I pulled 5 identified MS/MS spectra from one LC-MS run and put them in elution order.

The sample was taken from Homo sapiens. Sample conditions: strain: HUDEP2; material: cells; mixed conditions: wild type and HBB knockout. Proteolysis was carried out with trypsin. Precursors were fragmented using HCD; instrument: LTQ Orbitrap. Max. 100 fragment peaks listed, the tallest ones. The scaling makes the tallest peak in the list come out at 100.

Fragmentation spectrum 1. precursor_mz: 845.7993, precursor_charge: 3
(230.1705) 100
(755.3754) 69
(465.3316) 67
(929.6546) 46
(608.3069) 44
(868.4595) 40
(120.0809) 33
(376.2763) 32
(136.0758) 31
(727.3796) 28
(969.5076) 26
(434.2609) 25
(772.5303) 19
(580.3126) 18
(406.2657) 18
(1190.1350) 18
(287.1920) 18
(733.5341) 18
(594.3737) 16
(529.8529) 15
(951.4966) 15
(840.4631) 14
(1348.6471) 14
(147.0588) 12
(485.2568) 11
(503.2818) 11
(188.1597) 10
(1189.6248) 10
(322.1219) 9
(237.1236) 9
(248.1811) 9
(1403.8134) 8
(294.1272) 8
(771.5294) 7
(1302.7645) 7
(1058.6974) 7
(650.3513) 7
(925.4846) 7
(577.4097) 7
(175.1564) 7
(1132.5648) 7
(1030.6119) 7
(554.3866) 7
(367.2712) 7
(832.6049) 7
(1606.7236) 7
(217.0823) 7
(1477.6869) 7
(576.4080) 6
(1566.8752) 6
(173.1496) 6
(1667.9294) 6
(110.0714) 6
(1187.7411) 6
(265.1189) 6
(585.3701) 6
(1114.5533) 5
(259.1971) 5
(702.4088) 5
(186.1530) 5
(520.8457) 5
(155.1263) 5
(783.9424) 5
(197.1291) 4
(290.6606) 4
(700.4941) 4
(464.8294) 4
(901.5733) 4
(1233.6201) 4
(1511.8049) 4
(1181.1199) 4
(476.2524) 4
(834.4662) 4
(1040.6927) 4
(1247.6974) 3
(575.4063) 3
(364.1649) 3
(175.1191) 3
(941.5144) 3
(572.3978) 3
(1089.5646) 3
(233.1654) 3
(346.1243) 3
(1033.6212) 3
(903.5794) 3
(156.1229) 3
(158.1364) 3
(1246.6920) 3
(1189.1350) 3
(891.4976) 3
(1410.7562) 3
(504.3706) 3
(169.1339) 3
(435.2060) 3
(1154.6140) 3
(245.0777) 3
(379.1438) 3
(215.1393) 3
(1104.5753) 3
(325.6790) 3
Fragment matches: 376.28 (y1 +K[+229.1629]) | 733.53 (y2 +K[+229.1629]) | 367.27 (y2^2) | 832.60 (y3 +V) | 929.65 (y4 +P) | 465.33 (y4^2) | 1058.70 (y5 +E) | 529.85 (y5^2) | 1187.74 (y6 +E) | 594.37 (y6^2) | 1302.76 (y7 +D) | 1403.81 (y8 +T) | 702.41 (y8^2) | 1566.88 (y9 +Y) | 783.94 (y9^2) | 1667.93 (y10 +T) | 834.47 (y10^2) | 287.19 (b1 +[+229.1629]-G) | 434.26 (b2 +F) | 608.31 (b3 +C[+71.0371]) | 755.38 (b4 +F) | 868.46 (b5 +I) | 969.51 (b6 +T) | 1132.56 (b7 +Y) | 1233.62 (b8 +T) | 1348.65 (b9 +D) | 1477.69 (b10 +E) | 1606.72 (b11 +E) | 1040.69 (y5-H2O) | 520.85 (y5-H2O^2) | 585.37 (y6-H2O^2) | 951.50 (b6-H2O) | 1114.55 (b7-H2O) | 259.20 (a1) | 406.27 (a2) | 580.31 (a3) | 727.38 (a4) | 840.46 (a5) | 941.51 (a6) | 1104.58 (a7) | 169.13 (internal-PV-CO) | 197.13 (internal-PV) | 215.14 (internal-IT) | 217.08 (internal-TD) | 237.12 (internal-TY-CO) | 245.08 (internal-DE) | 265.12 (internal-TY) | 294.13 (internal-FC[+71.0371]-CO) | 322.12 (internal-FC[+71.0371]) | 346.12 (internal-TDE) | 435.21 (internal-C[+71.0371]FI) | 554.39 (internal-PVK[+229.1629]) | 120.08 (imm F) | 136.08 (imm Y) | 230.17 (tag ion)
Best candidate: [+229.1629]-GFC[+71.0371]FITYTDEEPVK[+229.1629]K[+229.1629]
Assignment confidence: 0.90

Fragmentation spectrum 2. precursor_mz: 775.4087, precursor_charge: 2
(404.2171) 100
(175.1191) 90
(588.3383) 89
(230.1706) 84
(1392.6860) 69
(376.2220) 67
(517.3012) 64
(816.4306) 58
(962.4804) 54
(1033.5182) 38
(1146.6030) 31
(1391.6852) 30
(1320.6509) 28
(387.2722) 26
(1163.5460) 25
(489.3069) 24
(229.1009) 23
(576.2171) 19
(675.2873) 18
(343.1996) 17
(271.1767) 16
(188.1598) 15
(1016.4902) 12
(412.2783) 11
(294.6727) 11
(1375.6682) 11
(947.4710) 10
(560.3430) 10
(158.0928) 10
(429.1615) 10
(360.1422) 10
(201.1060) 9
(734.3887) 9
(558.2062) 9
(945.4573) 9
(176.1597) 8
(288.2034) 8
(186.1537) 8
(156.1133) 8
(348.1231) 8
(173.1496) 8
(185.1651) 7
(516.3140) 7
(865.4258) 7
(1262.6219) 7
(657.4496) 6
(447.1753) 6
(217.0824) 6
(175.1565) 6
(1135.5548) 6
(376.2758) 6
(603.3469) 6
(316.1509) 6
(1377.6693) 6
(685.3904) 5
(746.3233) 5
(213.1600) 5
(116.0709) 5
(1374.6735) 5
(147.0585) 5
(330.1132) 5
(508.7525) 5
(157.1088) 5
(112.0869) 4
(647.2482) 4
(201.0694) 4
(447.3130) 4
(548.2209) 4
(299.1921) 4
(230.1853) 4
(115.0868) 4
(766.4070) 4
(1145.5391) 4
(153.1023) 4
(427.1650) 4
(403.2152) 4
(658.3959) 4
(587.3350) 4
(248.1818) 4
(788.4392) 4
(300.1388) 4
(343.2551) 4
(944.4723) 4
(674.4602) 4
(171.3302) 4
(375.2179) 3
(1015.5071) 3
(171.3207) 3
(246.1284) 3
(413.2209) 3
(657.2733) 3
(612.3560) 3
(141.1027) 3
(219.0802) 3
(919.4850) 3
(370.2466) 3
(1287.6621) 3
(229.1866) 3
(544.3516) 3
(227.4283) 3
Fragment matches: 175.12 (y1 +R) | 288.20 (y2 +I) | 387.27 (y3 +V) | 516.31 (y4 +E) | 603.35 (y5 +S) | 734.39 (y6 +M) | 865.43 (y7 +M) | 962.48 (y8 +P) | 1033.52 (y9 +A) | 1146.60 (y10 +L) | 404.22 (b1 +[+229.1629]-C[+71.0371]) | 517.30 (b2 +L) | 588.34 (b3 +A) | 685.39 (b4 +P) | 816.43 (b5 +M) | 947.47 (b6 +M) | 1163.55 (b8 +SE) | 1262.62 (b9 +V) | 157.11 (y1-H2O) | 158.09 (y1-NH3) | 271.18 (y2-NH3) | 370.25 (y3-NH3) | 944.47 (y8-H2O) | 945.46 (y8-NH3) | 1015.51 (y9-H2O) | 508.75 (y9-NH3^2) | 1016.49 (b7-H2O) | 1145.54 (b8-H2O) | 376.22 (a1) | 489.31 (a2) | 560.34 (a3) | 788.44 (a5) | 1135.55 (a8) | 766.41 (prec-H2O^2) | 185.17 (internal-VI-CO) | 201.07 (internal-MS-H2O) | 201.11 (internal-PM-CO) | 213.16 (internal-VI) | 217.08 (internal-SE) | 219.08 (internal-MS) | 229.10 (internal-PM) | 300.14 (internal-APM) | 316.15 (internal-SEV) | 330.11 (internal-MSE-H2O) | 348.12 (internal-MSE) | 360.14 (internal-PMM) | 413.22 (internal-LAPM) | 447.18 (internal-PMMS) | 576.22 (internal-PMMSE) | 675.29 (internal-PMMSEV) | 112.09 (imm R-NH3) | 230.17 (tag ion)
Best candidate: [+229.1629]-C[+71.0371]LAPMMSEVIR
Assignment confidence: 0.90

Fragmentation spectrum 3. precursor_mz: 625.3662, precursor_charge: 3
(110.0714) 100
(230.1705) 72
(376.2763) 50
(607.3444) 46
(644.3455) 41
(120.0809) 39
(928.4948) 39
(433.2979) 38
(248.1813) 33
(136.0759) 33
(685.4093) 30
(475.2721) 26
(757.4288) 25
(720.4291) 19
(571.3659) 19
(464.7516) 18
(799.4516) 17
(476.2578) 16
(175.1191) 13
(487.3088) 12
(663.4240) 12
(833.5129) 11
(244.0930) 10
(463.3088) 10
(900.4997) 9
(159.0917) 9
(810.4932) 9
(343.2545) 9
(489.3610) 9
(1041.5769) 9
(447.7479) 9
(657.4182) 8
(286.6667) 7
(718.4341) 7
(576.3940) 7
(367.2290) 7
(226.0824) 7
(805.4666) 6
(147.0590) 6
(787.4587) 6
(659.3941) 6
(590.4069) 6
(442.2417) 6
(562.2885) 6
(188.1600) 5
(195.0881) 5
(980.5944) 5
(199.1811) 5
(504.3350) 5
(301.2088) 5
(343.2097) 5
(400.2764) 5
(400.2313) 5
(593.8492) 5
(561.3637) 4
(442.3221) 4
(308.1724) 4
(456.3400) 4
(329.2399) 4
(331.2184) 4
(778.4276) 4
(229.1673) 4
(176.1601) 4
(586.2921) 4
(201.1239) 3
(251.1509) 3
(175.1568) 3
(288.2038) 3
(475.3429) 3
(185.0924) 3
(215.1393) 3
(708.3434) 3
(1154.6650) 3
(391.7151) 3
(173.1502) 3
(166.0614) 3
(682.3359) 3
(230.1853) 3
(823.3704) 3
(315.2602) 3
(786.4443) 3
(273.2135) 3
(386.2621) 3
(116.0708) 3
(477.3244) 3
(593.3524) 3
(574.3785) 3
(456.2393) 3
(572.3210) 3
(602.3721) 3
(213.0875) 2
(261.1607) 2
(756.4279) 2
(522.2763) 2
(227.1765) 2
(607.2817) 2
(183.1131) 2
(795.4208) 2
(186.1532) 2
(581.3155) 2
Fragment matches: 376.28 (y1 +K[+229.1629]) | 433.30 (y2 +G) | 607.34 (y3 +C[+71.0371]) | 720.43 (y4 +I) | 833.51 (y5 +L) | 331.22 (b1 +[+229.1629]-T) | 475.27 (b3 +SG) | 572.32 (b4 +P) | 685.41 (b5 +L) | 799.45 (b6 +N) | 928.49 (b7 +E) | 1041.58 (b8 +I) | 1154.67 (b9 +L) | 657.42 (a5) | 900.50 (a7) | 230.17 (tag ion)
Best candidate: [+229.1629]-TSGPLNEILIC[+71.0371]GK[+229.1629]
Assignment confidence: 0.90

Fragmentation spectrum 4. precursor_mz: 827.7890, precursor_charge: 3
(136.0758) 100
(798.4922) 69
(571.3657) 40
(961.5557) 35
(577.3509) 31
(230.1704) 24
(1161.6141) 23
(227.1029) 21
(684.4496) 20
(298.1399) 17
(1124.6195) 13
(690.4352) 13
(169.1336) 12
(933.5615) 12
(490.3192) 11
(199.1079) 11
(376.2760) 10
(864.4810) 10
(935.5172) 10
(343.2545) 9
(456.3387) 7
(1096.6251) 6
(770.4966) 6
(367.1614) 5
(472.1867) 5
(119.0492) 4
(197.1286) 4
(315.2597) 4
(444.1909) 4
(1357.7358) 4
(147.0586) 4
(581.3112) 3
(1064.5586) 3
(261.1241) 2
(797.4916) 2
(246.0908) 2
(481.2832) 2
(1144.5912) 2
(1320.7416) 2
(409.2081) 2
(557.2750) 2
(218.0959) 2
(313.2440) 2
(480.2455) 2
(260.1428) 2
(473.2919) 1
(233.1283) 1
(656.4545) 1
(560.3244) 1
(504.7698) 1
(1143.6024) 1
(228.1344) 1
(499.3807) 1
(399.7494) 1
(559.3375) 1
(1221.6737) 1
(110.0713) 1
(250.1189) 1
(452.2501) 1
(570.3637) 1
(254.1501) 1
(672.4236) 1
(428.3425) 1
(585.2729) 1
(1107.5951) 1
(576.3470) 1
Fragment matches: 376.28 (y1 +K[+229.1629]) | 490.32 (y2 +N) | 577.35 (y3 +S) | 690.44 (y4 +L) | 864.48 (y5 +C[+71.0371]) | 935.52 (y6 +A) | 1064.56 (y7 +E) | 1161.61 (y8 +P) | 581.31 (y8^2) | 1357.74 (y10 +PV) | 343.25 (b1 +[+229.1629]-I) | 456.34 (b2 +I) | 571.37 (b3 +D) | 684.45 (b4 +I) | 798.49 (b5 +N) | 961.56 (b6 +Y) | 1124.62 (b7 +Y) | 1221.67 (b8 +P) | 1320.74 (b9 +V) | 473.29 (y2-NH3) | 559.34 (y3-H2O) | 560.32 (y3-NH3) | 672.42 (y4-H2O) | 1143.60 (y8-H2O) | 1144.59 (y8-NH3) | 1107.60 (b7-NH3) | 315.26 (a1) | 428.34 (a2) | 656.45 (a4) | 770.50 (a5) | 933.56 (a6) | 1096.63 (a7) | 169.13 (internal-PV-CO) | 197.13 (internal-PV) | 199.11 (internal-PE-CO) | 218.10 (internal-AC[+71.0371]-CO) | 227.10 (internal-PE) | 228.13 (internal-IN) | 233.13 (internal-YP-CO) | 246.09 (internal-AC[+71.0371]) | 261.12 (internal-YP) | 298.14 (internal-PEA) | 472.19 (internal-PEAC[+71.0371]) | 585.27 (internal-PEAC[+71.0371]L) | 136.08 (imm Y) | 230.17 (tag ion)
Best candidate: [+229.1629]-IIDINYYPVPEAC[+71.0371]LSNK[+229.1629]
Assignment confidence: 0.90

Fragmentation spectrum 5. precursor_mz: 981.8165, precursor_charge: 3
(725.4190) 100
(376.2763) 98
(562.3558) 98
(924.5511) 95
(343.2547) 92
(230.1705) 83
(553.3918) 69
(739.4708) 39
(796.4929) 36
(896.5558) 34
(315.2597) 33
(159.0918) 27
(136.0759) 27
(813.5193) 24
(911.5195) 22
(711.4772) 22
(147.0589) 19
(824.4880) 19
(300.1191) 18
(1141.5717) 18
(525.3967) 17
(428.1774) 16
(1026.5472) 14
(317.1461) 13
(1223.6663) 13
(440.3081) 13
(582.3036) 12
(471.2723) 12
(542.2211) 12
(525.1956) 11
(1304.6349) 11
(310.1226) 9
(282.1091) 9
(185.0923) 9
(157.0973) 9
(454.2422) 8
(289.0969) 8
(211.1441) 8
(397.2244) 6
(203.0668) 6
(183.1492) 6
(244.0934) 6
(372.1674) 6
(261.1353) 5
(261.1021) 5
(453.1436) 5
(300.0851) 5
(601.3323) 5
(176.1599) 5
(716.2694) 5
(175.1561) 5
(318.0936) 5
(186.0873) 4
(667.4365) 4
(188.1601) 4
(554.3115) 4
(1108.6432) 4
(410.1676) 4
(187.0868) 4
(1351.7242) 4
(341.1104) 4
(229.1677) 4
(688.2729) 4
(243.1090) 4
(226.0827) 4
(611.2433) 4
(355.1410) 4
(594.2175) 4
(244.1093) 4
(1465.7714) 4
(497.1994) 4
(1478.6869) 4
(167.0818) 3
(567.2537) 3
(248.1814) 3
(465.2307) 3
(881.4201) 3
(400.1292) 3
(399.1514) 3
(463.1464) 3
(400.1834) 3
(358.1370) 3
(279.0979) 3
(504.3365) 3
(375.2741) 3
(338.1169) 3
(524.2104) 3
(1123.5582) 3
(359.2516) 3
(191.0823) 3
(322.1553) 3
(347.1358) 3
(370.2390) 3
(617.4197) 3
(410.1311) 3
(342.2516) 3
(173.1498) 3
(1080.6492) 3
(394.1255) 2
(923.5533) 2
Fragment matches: 376.28 (y1 +K[+229.1629]) | 562.36 (y2 +W) | 725.42 (y3 +Y) | 824.49 (y4 +V) | 911.52 (y5 +S) | 1026.55 (y6 +D) | 1141.57 (y7 +D) | 1304.63 (y8 +Y) | 1478.69 (y9 +C[+71.0371]) | 343.25 (b1 +[+229.1629]-L) | 440.31 (b2 +P) | 553.39 (b3 +L) | 739.47 (b4 +W) | 796.49 (b5 +G) | 924.55 (b6 +Q) | 1108.64 (b8 +PS) | 1223.67 (b9 +D) | 1351.72 (b10 +Q) | 1465.77 (b11 +N) | 359.25 (y1-NH3) | 1123.56 (y7-H2O) | 315.26 (a1) | 525.40 (a3) | 711.48 (a4) | 896.56 (a6) | 1080.65 (a8) | 157.10 (internal-PS-CO) | 167.08 (internal-PS-H2O) | 183.15 (internal-PL-CO) | 185.09 (internal-PS) | 186.09 (internal-GQ) | 203.07 (internal-SD) | 211.14 (internal-PL) | 243.11 (internal-QN) | 244.09 (internal-DQ) | 244.11 (internal-WG) | 261.10 (internal-NC[+71.0371]-CO) | 279.10 (internal-YD) | 282.11 (internal-PSD-H2O) | 289.10 (internal-NC[+71.0371]) | 300.09 (internal-DDS-H2O) | 300.12 (internal-PSD) | 310.12 (internal-C[+71.0371]Y-CO) | 318.09 (internal-DDS) | 338.12 (internal-C[+71.0371]Y) | 358.14 (internal-DQN) | 372.17 (internal-WGQ) | 394.13 (internal-YDD) | 397.22 (internal-PLW) | 428.18 (internal-QPSD) | 453.14 (internal-C[+71.0371]YD) | 454.24 (internal-PLWG) | 542.22 (internal-PSDQN) | 582.30 (internal-PLWGQ) | 716.27 (internal-PSDQNC[+71.0371]) | 136.08 (imm Y) | 159.09 (imm W) | 230.17 (tag ion)
Best candidate: [+229.1629]-LPLWGQPSDQNC[+71.0371]YDDSVYWK[+229.1629]
Assignment confidence: 0.90